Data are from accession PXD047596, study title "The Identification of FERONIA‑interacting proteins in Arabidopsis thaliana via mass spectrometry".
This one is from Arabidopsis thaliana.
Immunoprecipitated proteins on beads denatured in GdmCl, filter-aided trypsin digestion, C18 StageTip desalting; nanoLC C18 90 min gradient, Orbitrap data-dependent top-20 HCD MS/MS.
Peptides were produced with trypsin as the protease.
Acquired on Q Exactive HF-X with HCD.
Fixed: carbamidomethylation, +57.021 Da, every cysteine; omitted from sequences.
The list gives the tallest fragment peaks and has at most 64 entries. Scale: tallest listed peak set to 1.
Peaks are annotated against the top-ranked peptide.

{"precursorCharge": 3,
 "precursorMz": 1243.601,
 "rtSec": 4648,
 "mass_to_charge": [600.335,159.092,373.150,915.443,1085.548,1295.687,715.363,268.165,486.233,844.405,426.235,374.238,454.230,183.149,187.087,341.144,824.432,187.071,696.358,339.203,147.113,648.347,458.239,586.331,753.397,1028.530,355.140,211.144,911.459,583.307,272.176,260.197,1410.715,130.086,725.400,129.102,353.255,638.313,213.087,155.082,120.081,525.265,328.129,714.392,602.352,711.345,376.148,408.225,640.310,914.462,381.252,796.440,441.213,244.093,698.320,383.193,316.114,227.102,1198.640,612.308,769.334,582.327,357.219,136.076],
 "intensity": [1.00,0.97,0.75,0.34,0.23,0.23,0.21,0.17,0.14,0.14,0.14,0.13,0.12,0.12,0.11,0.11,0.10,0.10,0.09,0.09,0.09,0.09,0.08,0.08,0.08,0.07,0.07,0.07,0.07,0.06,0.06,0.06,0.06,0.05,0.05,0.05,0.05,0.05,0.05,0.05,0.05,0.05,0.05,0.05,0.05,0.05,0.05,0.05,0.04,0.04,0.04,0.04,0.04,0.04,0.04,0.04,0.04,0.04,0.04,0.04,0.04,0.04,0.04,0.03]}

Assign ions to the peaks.
imm F	120.081
y1-H2O	129.102
y1-NH3	130.086
imm Y	136.076
y1	147.113
internal PG	155.082
imm W	159.092
internal LP-CO	183.149
b2	187.071
internal LP	211.144
internal PD	213.087
internal PE	227.102
internal EN	244.093
y2	260.197
internal LPG	268.165
internal AED	316.114
internal PGLA	339.203
internal PEN	341.144
b3-H2O	355.140
b3	373.150
y3	374.238
internal PDY	376.148
internal LPGL	381.252
internal DPLG	383.193
internal PGLAS	426.235
internal PENL	454.230
a4	458.239
b4	486.233
y5-H2O	582.327
y5-NH3	583.307
y5	600.335
b6	640.310
y12 2+	648.347
y6	715.363
a7	725.400
b7	753.397
a8	796.440
b8	824.432
y7	844.405
b9	911.459
y8	915.443
y9	1028.530
y10	1085.548
y11	1198.640
y12	1295.687
y13	1410.715

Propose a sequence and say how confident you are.
GEWLPGLASPDYLTGSLAGDNGFDPLGLAEDPENLK, 0.99

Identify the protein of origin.
Chlorophyll a-b binding protein 4, chloroplastic (LHCA4, P27521), residues 55 to 90.